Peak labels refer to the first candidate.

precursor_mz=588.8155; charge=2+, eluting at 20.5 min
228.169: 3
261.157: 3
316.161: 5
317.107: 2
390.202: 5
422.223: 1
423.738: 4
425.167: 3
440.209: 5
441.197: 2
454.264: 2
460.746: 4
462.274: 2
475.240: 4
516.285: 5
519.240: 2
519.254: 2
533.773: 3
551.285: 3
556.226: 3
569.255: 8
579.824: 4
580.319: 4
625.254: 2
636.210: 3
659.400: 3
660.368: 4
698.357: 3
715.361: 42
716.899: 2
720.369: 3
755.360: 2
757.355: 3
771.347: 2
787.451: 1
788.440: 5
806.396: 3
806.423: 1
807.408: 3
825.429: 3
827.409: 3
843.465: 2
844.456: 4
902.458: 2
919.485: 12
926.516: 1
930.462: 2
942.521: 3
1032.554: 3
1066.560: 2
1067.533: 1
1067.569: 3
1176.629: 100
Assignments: y3 +NEK 390.202 | y4 +E 519.240 | y6 +PV 715.361 | y7 +K 843.465 | y8 +V 942.521 | b4 462.274 | b3-H2O 316.161 | precursor 1176.629 | int(KPVE) 454.264 | int(PVENE) 569.255
Putative IDs:
#1 FSVKPVENEK [firm]
Molecular formula: C53H85N13O17
Theoretical neutral mass: 1175.6186 Da
Precursor error: -1.9 ppm
Explained intensity: 57%
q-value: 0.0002
Protein's organism: Flavobacterium johnsoniae

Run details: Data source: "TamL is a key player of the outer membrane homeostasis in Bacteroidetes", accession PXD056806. The material is from Flavobacterium johnsoniae. The sample: medium: CYE medium. Proteolytic enzyme: trypsin. Mass spectrometer used: timsTOF Pro.